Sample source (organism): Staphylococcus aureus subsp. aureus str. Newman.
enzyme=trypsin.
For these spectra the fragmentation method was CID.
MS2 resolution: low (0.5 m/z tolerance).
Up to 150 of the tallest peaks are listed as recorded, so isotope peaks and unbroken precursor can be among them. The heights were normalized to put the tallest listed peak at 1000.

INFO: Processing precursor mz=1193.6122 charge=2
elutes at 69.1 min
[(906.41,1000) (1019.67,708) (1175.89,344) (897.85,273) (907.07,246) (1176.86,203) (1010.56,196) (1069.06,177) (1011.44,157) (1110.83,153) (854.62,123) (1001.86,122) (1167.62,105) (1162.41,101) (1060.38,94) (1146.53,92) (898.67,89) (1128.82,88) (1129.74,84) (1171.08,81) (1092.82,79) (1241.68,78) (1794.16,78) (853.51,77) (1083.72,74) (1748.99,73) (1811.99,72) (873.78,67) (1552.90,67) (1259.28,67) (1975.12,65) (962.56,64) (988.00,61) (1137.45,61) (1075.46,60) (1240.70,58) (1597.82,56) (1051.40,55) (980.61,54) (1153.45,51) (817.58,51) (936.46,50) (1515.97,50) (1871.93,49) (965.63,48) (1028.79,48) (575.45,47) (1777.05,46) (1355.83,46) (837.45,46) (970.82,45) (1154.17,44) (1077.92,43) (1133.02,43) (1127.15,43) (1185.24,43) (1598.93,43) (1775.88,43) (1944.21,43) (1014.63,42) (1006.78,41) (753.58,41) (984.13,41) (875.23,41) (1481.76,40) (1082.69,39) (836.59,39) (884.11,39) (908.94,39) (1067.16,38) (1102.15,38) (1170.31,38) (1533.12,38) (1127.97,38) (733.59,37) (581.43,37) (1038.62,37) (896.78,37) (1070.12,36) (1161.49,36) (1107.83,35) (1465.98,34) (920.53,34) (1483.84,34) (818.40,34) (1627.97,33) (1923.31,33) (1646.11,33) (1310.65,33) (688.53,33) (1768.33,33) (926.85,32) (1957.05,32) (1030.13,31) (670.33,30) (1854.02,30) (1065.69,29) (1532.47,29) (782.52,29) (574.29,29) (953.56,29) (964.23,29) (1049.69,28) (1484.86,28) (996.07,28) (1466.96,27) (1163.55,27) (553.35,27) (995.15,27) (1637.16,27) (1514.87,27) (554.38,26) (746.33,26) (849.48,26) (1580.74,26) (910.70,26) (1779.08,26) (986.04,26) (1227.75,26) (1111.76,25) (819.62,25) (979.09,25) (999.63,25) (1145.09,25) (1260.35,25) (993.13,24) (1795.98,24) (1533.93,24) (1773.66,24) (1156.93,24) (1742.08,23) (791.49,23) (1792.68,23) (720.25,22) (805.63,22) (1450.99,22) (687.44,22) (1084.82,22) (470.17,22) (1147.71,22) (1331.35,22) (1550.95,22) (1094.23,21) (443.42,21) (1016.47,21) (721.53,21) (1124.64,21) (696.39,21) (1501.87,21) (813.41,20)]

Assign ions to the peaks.
y6 at 854.62, y8 +YE at 1146.53, y14 at 1811.99, y14 2+ at 906.41, y16 2+ +PE at 1019.67, y17 2+ +V at 1069.06, b5 at 575.45, b11 at 1240.70, y9-H2O at 1241.68, y12-H2O at 1597.82, y16-H2O 2+ at 1010.56, b7-H2O at 753.58, b13-H2O at 1514.87, y8 13C at 1147.71, y12-H2O 13C at 1598.93

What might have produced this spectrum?
LK[Label:13C(6)15N(2)]VPEPVNQNIYEMNR[Label:13C(6)15N(4)]EER[Label:13C(6)15N(4)]
Probability: 99%

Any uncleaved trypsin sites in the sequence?
Missed sites: 0.

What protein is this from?
Glutamine synthetase (glnA, P0A040), residues 364 to 382 (not unique: other genes encoding it, 3).

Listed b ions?
b5 and b11.

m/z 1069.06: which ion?
m/z: 1069.06 | Ion: y17 2+ | Description: the last 17 residues (VPEPVNQNIYEMNREER), charge 2+